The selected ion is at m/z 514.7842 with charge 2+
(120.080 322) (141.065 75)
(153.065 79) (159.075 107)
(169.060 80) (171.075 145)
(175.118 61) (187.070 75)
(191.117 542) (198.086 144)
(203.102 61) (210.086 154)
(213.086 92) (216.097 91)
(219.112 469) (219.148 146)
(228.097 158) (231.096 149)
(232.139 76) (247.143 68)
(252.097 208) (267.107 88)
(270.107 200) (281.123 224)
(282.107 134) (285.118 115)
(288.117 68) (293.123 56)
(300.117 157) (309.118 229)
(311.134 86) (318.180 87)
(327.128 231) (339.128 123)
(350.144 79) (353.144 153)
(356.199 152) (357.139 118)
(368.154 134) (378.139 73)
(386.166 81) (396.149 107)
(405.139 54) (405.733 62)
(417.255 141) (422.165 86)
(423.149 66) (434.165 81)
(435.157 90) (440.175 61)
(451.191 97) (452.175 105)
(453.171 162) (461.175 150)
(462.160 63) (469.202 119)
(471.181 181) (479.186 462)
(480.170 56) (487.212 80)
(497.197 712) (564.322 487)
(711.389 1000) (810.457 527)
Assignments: y1 +R = 175.118, y2 +G = 232.139, y3 +K(cam) = 417.255, y4 +F = 564.322, y5 +F = 711.389, y5^2 = 356.199, y6 +V = 810.457, y6^2 = 405.733, b2 +AF = 219.112, b3 +V = 318.180, a2 = 191.117, F immonium = 120.080
Likeliest peptide: AFVFFK(cam)GR, 90%
Modifications: carbamidomethylation on K6; Elemental formula: C51H73N13O10; Monoisotopic mass: 1027.5603 Da; Matched intensity: 36%; Bonds covered: 6 of 7; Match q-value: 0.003; Measured neutral mass: 1027.554 Da

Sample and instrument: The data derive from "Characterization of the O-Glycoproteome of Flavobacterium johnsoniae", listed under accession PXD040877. The biological material was derived from Flavobacterium johnsoniae UW101. The study characterises the O-glycoproteome of the gliding Bacteroidota bacterium Flavobacterium johnsoniae, identifying glycosylation sites and the major glycan structure. Cells were fractionated into membrane (cell envelope), soluble and culture fluid fractions. Each fraction was separated by SDS-PAGE into 12 bands and analysed. Conditions of this sample: strain: UW101; material: soluble fraction; extract: SDS-PAGE gel bands, trypsin digest. Peptides were generated by digestion with trypsin. Measured on Orbitrap Fusion Lumos.